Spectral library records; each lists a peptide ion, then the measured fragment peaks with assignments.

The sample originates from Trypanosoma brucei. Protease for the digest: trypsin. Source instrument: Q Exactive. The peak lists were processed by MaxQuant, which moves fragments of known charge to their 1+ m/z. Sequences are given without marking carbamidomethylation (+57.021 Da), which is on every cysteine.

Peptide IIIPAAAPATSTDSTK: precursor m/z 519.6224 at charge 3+
[101.072,141]
[102.056,153]
[110.072,350]
[120.081,458]
[129.103,539] y1-H2O
[130.087,199] y1-NH3
[133.043,261]
[136.076,695]
[141.102,422]
[147.113,262] y1
[167.056,191]
[169.097,520]
[173.129,138]
[175.120,426]
[183.113,395]
[183.149,127]
[185.165,113]
[186.088,127]
[187.144,194]
[197.129,225]
[199.181,554] a2
[201.124,491]
[215.139,239]
[227.176,545] b2
[240.135,761] int(PAA)
[248.161,121] y2
[249.161,135]
[270.146,118] int(PAT)
[283.176,189]
[290.081,129]
[299.062,739]
[311.172,628] int(PAAA)
[335.192,220] y3
[344.977,157]
[353.219,157] int(IPAA)
[359.028,112]
[415.037,143]
[424.256,310]
[458.298,210]
[466.304,133]
[511.275,100]
[537.343,256]
[540.263,105]
[545.305,190]
[551.269,161] y5
[590.293,141]
[624.359,135]
[634.336,199]
[638.299,285] y6
[646.318,138]
[658.389,125]
[668.320,174]
[674.385,142]
[739.348,574] y7
[790.427,403]
[810.385,425] y8
[823.443,175]
[889.427,479] y9-H2O
[907.436,999] y9
[915.463,195]
[924.483,117]
[927.485,445]
[932.486,922]
[1329.644,244]
Match probability: 99%

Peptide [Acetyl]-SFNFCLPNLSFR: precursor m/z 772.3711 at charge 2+
[101.071,26]
[120.081,540] imm F
[130.087,25]
[133.086,37]
[135.117,30]
[136.076,219]
[147.113,28]
[159.092,60]
[173.129,203]
[175.120,153] y1
[183.149,84]
[193.098,227]
[197.128,65]
[199.108,134]
[201.123,90]
[211.143,30]
[218.151,32]
[219.150,92]
[221.092,286]
[227.103,143]
[234.124,40]
[247.144,27]
[259.109,121] b2-H2O
[262.119,332]
[277.118,37] b2
[290.114,545]
[296.196,24]
[308.125,393]
[331.140,25]
[332.194,26]
[339.203,79]
[358.176,41]
[375.202,32]
[391.161,161] b3
[399.152,22]
[403.198,84]
[409.182,34]
[409.229,37]
[445.277,51]
[452.285,74]
[461.182,57]
[484.326,175]
[520.208,21]
[538.231,121] b4
[558.356,37]
[565.374,28]
[613.367,32]
[664.321,33]
[678.377,72]
[679.394,29]
[686.413,72]
[716.368,72] y6-NH3
[733.399,840] y6
[760.437,311]
[846.484,298] y7
[866.399,26]
[896.556,652]
[960.552,300]
[989.479,22] y8-NH3
[1006.516,486] y8
[1026.597,23]
[1105.623,26]
[1122.652,999]
[1153.572,105] y9
Match probability: 99%